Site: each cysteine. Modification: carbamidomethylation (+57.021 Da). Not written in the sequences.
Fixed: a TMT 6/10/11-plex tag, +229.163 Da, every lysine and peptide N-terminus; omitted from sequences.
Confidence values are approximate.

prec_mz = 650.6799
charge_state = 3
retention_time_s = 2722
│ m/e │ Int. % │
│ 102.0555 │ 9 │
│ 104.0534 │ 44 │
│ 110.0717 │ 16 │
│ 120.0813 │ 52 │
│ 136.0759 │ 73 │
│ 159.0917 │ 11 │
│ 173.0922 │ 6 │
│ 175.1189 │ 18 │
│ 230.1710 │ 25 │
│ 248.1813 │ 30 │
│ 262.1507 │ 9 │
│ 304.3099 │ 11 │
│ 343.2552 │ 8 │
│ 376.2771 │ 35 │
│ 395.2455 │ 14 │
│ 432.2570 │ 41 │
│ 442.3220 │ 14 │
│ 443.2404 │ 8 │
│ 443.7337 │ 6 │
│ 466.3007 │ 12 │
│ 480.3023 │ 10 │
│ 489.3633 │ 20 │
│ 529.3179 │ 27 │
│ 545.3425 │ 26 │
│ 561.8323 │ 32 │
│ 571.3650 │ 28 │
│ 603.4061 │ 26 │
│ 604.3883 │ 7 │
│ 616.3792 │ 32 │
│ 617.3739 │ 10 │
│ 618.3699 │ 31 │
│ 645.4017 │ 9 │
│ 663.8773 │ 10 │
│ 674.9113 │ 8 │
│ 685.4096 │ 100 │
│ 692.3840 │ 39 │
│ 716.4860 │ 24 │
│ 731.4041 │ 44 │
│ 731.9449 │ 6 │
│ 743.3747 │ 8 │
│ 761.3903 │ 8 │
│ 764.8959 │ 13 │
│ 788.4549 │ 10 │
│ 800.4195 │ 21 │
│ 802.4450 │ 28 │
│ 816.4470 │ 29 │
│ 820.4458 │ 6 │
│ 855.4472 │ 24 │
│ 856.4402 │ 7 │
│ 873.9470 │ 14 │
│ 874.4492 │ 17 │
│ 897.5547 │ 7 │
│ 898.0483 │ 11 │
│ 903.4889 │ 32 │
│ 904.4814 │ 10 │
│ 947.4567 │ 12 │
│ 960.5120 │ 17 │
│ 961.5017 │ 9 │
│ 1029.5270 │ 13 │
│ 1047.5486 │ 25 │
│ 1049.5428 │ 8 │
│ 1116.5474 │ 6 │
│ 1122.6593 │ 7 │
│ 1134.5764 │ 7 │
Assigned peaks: 175.1189 y1 +R, 262.1507 y2 +S, 432.2570 y4 +GL, 545.3425 y5 +L, 616.3792 y6 +A, 731.4041 y7 +D, 802.4450 y8 +A, 960.5120 y10 +GT, 1134.5764 y12 +SS, 343.2552 b1 +L, 442.3220 b2 +V, 571.3650 b3 +E, 685.4096 b4 +N, 816.4470 b5 +M, 903.4889 b6 +S, 1047.5486 b8 +SG, 443.2404 y9-18^2, 443.7337 y9-17^2, 1029.5270 b8-18, 788.4549 a5, 173.0922 internal TA, 102.0555 immonium E, 104.0534 immonium M, 230.1710 whole tag
Call: LVENMSSGTADALGLSR 99%
Mods: only the fixed ones
Molecular formula: C78[13C]4H141N22[15N]O29S
Precursor mass error: +4.5 ppm
Explained intensity: 45%
Source protein: PRKCA-binding protein (Pick1, Q9EP80)
Residues: 125-141
Protein's organism: Rattus norvegicus
Neutral mass: 1949.018 Da
Order not shown by the fragments: G14-L15

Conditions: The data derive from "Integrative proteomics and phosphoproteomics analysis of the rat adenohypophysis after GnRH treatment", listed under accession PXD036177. Source organism: Rattus norvegicus. Experimental condition: material: adenohypophysis; multiplexed conditions: negative control and GnRH (gonadorelin) treated. Proteins were cut into peptides with trypsin. The instrument was Q Exactive HF, and the fragmentation method was HCD.